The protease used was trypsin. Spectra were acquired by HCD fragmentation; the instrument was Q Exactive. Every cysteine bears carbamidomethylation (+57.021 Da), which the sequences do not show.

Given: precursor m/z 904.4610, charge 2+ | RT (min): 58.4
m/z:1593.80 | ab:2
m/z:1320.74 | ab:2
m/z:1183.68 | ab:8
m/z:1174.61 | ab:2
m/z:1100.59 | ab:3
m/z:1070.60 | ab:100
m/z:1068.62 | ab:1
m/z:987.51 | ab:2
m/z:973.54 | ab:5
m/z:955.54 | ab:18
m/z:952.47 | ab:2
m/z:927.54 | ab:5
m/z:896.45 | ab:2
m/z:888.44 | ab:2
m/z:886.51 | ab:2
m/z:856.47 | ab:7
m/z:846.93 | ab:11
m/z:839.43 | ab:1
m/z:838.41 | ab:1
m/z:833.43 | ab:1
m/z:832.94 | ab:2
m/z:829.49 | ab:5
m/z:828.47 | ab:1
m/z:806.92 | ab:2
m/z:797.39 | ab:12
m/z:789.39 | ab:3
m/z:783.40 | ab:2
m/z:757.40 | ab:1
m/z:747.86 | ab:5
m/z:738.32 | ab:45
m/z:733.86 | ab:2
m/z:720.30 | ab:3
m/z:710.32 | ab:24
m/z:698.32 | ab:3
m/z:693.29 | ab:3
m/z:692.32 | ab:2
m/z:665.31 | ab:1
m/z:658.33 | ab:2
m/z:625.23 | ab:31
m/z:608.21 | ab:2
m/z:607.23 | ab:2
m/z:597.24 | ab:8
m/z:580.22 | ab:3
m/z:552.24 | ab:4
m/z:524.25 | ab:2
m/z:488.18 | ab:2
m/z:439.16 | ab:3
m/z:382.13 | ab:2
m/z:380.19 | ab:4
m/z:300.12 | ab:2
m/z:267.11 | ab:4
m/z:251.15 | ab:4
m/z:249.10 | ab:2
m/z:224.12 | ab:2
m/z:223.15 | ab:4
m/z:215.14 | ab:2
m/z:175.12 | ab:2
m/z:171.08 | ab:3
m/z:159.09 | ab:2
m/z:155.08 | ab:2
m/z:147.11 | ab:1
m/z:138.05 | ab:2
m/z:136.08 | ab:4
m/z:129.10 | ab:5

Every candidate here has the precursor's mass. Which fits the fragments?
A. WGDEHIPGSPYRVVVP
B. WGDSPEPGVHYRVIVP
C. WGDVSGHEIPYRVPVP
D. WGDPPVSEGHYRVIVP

A. b and y ions matched to peaks: 13 for A, 4 for B, 4 for C and 4 for D.

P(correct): 0.99
Fragment ions: y10+ (1070.60), b6+ (738.32), b5+ (625.23), a6+ (710.32), y9-H2O+ (955.54), b14++ (797.39), b15++ (846.93), y11+ (1183.68), a5+ (597.24), b13++ (747.86), y9+ (973.54), y7+ (829.49), int(EH) (267.11), int(HI) (251.15), int(EHI) (380.19), Imm-Y (136.08), int(HI-CO) (223.15), b12++ (698.32), int(GDEH) (439.16), b6-H2O+ (720.30), y2+ (215.14), b5-H2O+ (607.23), int(EH-H2O) (249.10), Imm-W (159.09), int(DEH) (382.13), int(PGSPYR) (658.33), y12+ (1320.74), b4+ (488.18), int(PG) (155.08), b15-NH3++ (838.41)